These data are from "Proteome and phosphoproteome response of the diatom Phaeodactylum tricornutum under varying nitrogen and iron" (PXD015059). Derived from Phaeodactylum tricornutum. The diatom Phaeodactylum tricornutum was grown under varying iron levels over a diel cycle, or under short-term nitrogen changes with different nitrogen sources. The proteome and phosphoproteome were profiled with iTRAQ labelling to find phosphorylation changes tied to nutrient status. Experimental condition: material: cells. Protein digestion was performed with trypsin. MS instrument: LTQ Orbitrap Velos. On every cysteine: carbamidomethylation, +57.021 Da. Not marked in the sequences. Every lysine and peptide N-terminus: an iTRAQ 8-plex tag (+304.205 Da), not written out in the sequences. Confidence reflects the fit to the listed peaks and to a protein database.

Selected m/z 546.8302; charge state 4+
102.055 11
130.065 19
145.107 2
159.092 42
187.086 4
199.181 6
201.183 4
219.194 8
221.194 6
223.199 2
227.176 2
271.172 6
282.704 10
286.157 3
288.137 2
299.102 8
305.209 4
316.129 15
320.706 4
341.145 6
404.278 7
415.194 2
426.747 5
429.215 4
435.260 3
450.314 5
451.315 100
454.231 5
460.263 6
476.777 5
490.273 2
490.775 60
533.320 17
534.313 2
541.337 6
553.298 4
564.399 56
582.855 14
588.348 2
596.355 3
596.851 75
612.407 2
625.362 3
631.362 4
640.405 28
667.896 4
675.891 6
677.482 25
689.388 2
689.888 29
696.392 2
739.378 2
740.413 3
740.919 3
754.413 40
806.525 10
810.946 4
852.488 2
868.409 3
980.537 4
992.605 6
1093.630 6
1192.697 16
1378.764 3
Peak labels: [(451.32, "y1"), (564.40, "y2"), (282.70, "y2++"), (677.48, "y3"), (806.53, "y4"), (992.61, "y5"), (404.28, "b1"), (541.34, "b2"), (271.17, "b2++"), (640.41, "b3"), (320.71, "b3++"), (852.49, "b5"), (426.75, "b5++"), (980.54, "b6"), (490.78, "b6++"), (1093.63, "b7"), (1192.70, "b8"), (596.85, "b8++"), (1378.76, "b9"), (689.89, "b9++"), (754.41, "b10++"), (810.95, "b11++"), (612.41, "a3"), (199.18, "int(LI-CO)"), (227.18, "int(LI)"), (316.13, "int(WE)"), (341.15, "int(PDQ)"), (415.19, "int(VWE)"), (553.30, "int(PDQLV)"), (739.38, "int(PDQLVW)"), (102.06, "imm. E"), (159.09, "imm. W"), (305.21, "tag ion")]
Ranked matches:
* VHVPDQLVWELIK [confident, 99%]
Mods: only the fixed ones | Formula: C89[13C]14H166N24[15N]2O25 | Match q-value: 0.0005 | Protein: Ribosomal eL28/Mak16 domain-containing protein (PTTT1_LOCUS44588, A0A8J9SD54) | Residues: 2-14